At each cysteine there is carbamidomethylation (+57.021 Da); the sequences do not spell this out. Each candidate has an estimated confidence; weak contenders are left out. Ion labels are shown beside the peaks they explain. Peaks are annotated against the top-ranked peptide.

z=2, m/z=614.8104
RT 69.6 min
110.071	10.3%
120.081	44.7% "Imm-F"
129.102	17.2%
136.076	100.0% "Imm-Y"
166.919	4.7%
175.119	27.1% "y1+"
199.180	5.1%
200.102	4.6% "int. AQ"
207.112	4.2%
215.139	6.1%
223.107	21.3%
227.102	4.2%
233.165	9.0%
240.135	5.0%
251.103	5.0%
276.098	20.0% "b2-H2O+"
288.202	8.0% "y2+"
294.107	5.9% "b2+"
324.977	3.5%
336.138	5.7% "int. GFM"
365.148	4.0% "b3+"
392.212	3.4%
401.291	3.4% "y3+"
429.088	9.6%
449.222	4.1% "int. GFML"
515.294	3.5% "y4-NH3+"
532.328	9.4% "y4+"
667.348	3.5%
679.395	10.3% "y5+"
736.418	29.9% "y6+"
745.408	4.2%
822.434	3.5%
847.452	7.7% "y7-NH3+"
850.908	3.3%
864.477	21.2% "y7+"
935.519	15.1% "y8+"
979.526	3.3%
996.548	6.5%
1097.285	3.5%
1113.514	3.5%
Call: [+43.0058]-SYAQGFMLLR (very strong, 99%)
Modified residues: carbamylation on the N-terminus | From protein: 6-phosphogluconate dehydrogenase, decarboxylating (PGD, P52209) | Protein's organism: Homo sapiens | Neutral mass: 1227.606 Da | Order not fixed by the main ion series: S1-Y2

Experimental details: The sample was sourced from Homo sapiens. Recorded for this sample: clinical group: histologically normal; time: adult; material: monocytes; extract: SDS-PAGE gel protein fractionation; method: gel fractionation, LTQ Orbitrap Velos; fraction: 01. Fragmented using HCD.